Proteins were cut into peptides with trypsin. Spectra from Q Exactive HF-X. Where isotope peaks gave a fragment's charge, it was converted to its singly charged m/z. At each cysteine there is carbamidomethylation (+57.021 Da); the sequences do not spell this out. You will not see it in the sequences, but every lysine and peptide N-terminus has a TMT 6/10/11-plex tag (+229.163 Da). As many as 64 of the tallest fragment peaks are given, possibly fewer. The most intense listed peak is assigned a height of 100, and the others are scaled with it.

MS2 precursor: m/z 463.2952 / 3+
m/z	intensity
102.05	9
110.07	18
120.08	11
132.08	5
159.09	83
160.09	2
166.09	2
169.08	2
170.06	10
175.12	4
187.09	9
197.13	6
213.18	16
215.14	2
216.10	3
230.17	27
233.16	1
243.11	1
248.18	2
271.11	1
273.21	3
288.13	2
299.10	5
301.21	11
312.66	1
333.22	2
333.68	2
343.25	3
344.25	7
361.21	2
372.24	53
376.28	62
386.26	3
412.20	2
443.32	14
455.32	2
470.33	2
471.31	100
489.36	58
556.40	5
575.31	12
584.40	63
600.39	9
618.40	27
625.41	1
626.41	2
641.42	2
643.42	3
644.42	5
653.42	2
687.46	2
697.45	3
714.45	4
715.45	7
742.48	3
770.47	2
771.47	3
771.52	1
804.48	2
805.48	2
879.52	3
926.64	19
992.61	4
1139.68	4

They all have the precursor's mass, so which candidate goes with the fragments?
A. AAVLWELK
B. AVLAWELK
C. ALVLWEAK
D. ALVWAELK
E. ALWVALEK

Choice A, AAVLWELK.

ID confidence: 99%
Identified fragments: immonium E (102.05), immonium W (159.09), tag ion (230.17), a_1 (273.21), b_1 (301.21), a_2 (344.25), b_2 (372.24), y_1 (376.28), a_3 (443.32), b_3 (471.31), y_2 (489.36), a_4 (556.40), b_4 (584.40), y_3-H2O (600.39), y_3 (618.40), b_5 (770.47), y_4 (804.48)